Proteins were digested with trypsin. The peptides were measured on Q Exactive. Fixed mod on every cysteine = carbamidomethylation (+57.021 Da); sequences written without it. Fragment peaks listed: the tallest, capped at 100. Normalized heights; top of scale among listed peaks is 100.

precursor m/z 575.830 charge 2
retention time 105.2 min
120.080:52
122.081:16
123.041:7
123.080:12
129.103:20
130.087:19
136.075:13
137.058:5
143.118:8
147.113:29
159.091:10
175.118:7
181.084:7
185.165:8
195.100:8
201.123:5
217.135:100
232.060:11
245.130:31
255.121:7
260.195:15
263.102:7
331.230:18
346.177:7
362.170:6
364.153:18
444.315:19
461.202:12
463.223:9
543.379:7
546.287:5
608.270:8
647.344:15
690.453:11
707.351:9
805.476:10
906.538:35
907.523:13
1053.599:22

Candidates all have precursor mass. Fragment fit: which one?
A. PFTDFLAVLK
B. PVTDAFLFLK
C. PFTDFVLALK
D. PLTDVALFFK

C, peptide PFTDFVLALK.

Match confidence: confident, 99%
Peak assignments:
ion	m/z
y1	147.113
y2	260.195
y3	331.230
y4	444.315
y5	543.379
y6	690.453
y7	805.476
y8	906.538
y9	1053.599
b2	245.130
b3	346.177
b4	461.202
b5	608.270
b6	707.351
y1-H2O	129.103
y1-NH3	130.087
a2	217.135
internal DF	263.102
internal DFV	362.170
imm(F)	120.080